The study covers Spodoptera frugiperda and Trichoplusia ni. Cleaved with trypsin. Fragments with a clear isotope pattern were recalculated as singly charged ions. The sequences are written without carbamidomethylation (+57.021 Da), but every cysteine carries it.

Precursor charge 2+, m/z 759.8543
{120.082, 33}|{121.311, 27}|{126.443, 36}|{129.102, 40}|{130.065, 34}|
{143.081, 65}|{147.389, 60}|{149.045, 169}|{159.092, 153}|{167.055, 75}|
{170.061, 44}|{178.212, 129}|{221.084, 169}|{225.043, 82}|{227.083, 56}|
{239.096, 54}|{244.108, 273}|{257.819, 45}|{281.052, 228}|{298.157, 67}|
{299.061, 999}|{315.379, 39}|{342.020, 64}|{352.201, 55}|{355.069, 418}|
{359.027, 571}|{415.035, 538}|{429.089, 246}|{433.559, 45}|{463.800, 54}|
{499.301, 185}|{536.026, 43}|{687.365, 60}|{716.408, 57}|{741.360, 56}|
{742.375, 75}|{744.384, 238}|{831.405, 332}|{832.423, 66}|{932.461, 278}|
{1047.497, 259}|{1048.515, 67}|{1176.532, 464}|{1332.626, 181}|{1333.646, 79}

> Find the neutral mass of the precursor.
Evaluating 2 × (m/z − 1.00728) gives 1517.694 Da.

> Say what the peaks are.
499.301 is y(4), 687.365 is y(6) +GM, 744.384 is y(7) +G, 831.405 is y(8) +S, 932.461 is y(9) +T, 1047.497 is y(10) +D, 1176.532 is y(11) +E, 1332.626 is y(13) +GV, 244.108 is b(2) +WG, 159.092 is immonium W

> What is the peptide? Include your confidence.
WGVEDTSGGMPLNR - 0.99